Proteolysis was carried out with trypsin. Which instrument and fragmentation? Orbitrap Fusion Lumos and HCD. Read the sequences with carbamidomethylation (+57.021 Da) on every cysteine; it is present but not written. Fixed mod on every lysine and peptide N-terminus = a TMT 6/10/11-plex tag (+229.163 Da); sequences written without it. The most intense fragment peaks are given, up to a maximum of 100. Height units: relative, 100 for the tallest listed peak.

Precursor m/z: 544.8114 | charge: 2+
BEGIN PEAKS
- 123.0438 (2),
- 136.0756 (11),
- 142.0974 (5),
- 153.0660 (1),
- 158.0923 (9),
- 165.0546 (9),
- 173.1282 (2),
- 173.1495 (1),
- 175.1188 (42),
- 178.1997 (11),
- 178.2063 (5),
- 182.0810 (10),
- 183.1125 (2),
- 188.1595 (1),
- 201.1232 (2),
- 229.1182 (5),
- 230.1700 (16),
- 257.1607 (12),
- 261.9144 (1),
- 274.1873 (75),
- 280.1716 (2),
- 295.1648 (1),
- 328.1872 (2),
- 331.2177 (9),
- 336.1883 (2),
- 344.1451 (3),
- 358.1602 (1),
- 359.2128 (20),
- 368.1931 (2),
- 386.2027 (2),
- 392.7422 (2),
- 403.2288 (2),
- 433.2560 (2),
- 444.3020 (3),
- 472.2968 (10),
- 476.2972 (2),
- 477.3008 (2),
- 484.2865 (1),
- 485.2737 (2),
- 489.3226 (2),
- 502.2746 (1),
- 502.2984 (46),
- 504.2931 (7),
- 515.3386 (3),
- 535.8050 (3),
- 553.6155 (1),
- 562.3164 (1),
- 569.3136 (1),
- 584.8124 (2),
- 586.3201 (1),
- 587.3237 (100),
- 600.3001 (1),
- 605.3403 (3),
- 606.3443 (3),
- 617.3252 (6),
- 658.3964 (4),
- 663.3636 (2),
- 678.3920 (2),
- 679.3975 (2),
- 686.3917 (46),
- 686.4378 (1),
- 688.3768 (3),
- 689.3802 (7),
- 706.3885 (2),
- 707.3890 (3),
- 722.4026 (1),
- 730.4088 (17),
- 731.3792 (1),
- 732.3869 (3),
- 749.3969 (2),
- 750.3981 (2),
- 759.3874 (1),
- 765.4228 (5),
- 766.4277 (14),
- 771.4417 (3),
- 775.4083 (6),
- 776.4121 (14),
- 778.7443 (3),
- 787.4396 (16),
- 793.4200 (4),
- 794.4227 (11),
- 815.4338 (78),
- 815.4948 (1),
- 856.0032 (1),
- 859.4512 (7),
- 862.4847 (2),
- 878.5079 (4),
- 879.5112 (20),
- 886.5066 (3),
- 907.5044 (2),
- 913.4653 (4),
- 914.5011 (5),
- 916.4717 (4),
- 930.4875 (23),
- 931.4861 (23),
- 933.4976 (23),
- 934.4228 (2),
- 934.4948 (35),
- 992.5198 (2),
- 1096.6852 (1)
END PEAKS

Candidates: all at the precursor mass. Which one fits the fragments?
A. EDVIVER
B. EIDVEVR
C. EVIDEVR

B, that is, EIDVEVR.

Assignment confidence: 99%
Labelled peaks: 587.3237 -> b3 | 815.4338 -> b5 | 274.1873 -> y2 | 686.3917 -> b4 | 502.2984 -> y4 | 175.1188 -> y1 | 359.2128 -> b1 | 730.4088 -> y6 | 230.1700 -> tag ion | 787.4396 -> a5 | 257.1607 -> y2-NH3 | 472.2968 -> b2 | 158.0923 -> y1-NH3 | 331.2177 -> a1 | 617.3252 -> y5 | 229.1182 -> int ID | 914.5011 -> b6 | 658.3964 -> a4 | 444.3020 -> a2 | 886.5066 -> a6 | 535.8050 -> parent-H2O++ | 344.1451 -> int DVE | 201.1232 -> int ID-CO | 485.2737 -> y4-NH3 | 386.2027 -> y3-NH3 | 403.2288 -> y3 | 328.1872 -> int IDV | 600.3001 -> y5-NH3 | 484.2865 -> y4-H2O | 569.3136 -> b3-H2O